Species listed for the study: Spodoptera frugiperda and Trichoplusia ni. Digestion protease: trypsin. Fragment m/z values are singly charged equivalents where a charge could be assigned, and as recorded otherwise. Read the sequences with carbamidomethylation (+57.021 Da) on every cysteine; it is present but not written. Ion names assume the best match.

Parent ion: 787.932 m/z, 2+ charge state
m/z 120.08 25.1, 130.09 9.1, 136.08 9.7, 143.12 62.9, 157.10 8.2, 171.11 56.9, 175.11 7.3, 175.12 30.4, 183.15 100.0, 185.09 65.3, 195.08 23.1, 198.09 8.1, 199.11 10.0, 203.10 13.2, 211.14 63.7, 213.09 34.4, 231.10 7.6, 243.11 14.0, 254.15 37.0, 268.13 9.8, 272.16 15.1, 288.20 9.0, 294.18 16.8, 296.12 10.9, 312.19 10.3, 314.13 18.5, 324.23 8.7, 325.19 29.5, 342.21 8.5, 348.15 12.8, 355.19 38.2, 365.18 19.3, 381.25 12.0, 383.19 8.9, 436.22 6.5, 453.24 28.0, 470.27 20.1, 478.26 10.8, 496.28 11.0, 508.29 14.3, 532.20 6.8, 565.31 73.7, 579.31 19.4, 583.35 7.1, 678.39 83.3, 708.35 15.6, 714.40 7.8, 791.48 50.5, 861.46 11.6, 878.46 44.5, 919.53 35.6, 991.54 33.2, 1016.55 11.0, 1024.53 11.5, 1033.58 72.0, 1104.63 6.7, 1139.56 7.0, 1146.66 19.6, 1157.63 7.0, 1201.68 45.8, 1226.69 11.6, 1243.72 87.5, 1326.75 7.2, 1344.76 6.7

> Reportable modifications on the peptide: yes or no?
No, none to report.

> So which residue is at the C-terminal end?
R, that is, arginine.

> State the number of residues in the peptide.
14 residues long.

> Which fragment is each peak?
175.12 → y_1
288.20 → y_2
508.29 → y_4
565.31 → y_5
678.39 → y_6
791.48 → y_7
919.53 → y_8
1033.58 → y_9
1146.66 → y_10
1243.72 → y_11
1344.76 → y_12
231.10 → b_2
1016.55 → y_9-NH3
1226.69 → y_11-NH3
1326.75 → y_12-H2O
714.40 → y_13-H2O++
213.09 → b_2-H2O
314.13 → b_3-H2O
203.10 → a_2
294.18 → int. TPL-H2O
312.19 → int. TPL
325.19 → int. PLN
453.24 → int. PLNQ
136.08 → Imm-Y

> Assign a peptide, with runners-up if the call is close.
* ETTPLNQILGGYLR [very strong, 99%]

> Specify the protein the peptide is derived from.
Ubiquitin carboxyl-terminal hydrolase (LOC118272802, A0A2H1W393, Spodoptera frugiperda), residues 244 to 257; number of other genes with the same peptide: 1.

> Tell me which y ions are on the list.
y1, y2, y4, y5, y6, y7, y8, y9, y10, y11 and y12.

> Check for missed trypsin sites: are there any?
Zero.

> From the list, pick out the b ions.
b2.